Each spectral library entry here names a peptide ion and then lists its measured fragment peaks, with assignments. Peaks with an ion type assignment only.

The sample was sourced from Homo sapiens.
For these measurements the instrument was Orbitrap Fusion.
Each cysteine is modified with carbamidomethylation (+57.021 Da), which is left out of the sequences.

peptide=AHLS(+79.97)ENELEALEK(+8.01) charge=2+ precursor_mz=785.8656
-----
137.115 [264] [y1-H2O]
155.125 [224] [y1]
181.106 [190] [a2]
185.125 [98] [AL internal]
209.101 [999] [b2]
243.132 [65] [EL internal]
266.156 [150] [y2-H2O]
284.166 [175] [y2]
322.183 [295] [b3]
391.205 [95] [b4-H3PO4]
397.249 [99] [y3]
468.286 [194] [y4]
597.321 [123] [y5]
701.342 [224] [y12-H3PO4++]
736.863 [473] [p-H3PO4++]
750.335 [125] [y12++]
861.304 [85] [b7]
974.391 [78] [b8]
1005.452 [108] [b9-H3PO4]
1076.479 [155] [b10-H3PO4]
1103.428 [83] [b9]
1151.540 [187] [y10-H3PO4]
1174.462 [94] [b10]
1189.566 [77] [b11-H3PO4]
1249.524 [82] [y10]
1264.623 [509] [y11-H3PO4]
-----
Match confidence: high

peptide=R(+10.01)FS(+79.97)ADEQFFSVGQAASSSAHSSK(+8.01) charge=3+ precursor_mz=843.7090
-----
120.079 [999] [Imm-F]
137.115 [235] [y1-H2O]
159.111 [136] [SV-CO internal]
186.085 [121] [GQ internal]
187.105 [107] [SV internal]
257.121 [112] [GQA internal]
314.181 [133] [b2]
329.186 [167] [y3]
383.201 [85] [b3-H3PO4]
466.243 [288] [y4]
487.220 [90] [b8-H3PO4++]
536.205 [157] [b8++]
537.278 [121] [y5]
563.264 [97] [y12++]
569.259 [115] [b5-H3PO4]
624.308 [148] [y6]
644.252 [122] [b10-H2O++]
653.255 [108] [b10++]
667.240 [152] [b5]
698.305 [103] [b6-H3PO4]
711.339 [243] [y7]
780.352 [93] [y8-H2O]
781.856 [113] [b14-H3PO4++]
796.281 [112] [b6]
798.367 [611] [y8]
826.355 [220] [b7-H3PO4]
851.392 [134] [y9-H2O]
869.405 [773] [y9]
922.423 [114] [y10-H2O]
924.332 [854] [b7]
940.440 [683] [y10]
973.422 [324] [b8-H3PO4]
1043.416 [90] [a8]
1051.475 [135] [y11-NH3]
1068.488 [186] [y11]
1071.396 [555] [b8]
1107.499 [120] [y12-H2O]
1120.483 [173] [b9-H3PO4]
1125.512 [897] [y12]
1207.526 [138] [b10-H3PO4]
1218.466 [217] [b9]
1224.575 [171] [y13]
1287.477 [411] [b10-H2O]
1311.604 [254] [y14]
-----
Match confidence: high

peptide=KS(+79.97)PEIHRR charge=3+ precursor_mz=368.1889
-----
157.107 [55] [y1-H2O]
158.090 [57] [y1-NH3]
175.117 [744] [y1]
198.121 [193] [b2-H3PO4]
199.105 [130] [PE-CO internal]
226.127 [77] [y3-NH3++]
227.099 [189] [PE internal]
234.640 [114] [y3++]
291.181 [453] [y4++]
294.165 [64] [HR internal]
314.189 [87] [y2-NH3]
335.525 [58] [p-H3PO4+++]
346.697 [96] [y5-H2O++]
355.702 [192] [y5++]
395.715 [203] [y6-NH3++]
404.227 [999] [y6++]
438.737 [656] [y7-H3PO4++]
451.246 [314] [y3-NH3]
468.272 [88] [y3]
564.327 [277] [y4-NH3]
581.355 [53] [y4]
633.340 [65] [PEIHR internal]
693.365 [227] [y5-NH3]
-----
Match confidence: high

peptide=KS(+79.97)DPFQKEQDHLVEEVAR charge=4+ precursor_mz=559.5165
-----
120.079 [189] [Imm-F]
175.116 [247] [y1]
217.131 [110] [PF-CO internal]
245.127 [70] [PF internal]
246.153 [72] [y2]
251.148 [72] [HL internal]
313.146 [363] [b3-H3PO4]
345.221 [151] [y3]
410.199 [113] [b4-H3PO4]
411.123 [262] [b3]
474.193 [124] [b11+++]
474.262 [231] [y4]
476.759 [127] [y8++]
555.257 [99] [p-NH3++++]
555.503 [124] [p-NH3++++ iso1]
557.264 [168] [b5-H3PO4]
603.300 [967] [y5]
608.970 [526] [y15+++]
653.808 [205] [y11-H2O++]
661.798 [300] [b11-H3PO4++]
662.815 [230] [y11++]
702.366 [999] [y6]
717.858 [73] [y12-H2O++]
718.355 [92] [y12-H2O++ iso1]
726.863 [392] [y12++]
781.889 [157] [y13-H2O++]
782.376 [244] [y13-NH3++]
790.882 [89] [y13++]
815.447 [307] [y7]
864.424 [77] [y14++]
952.499 [105] [y8]
953.506 [113] [y8 iso1]
-----
Match confidence: high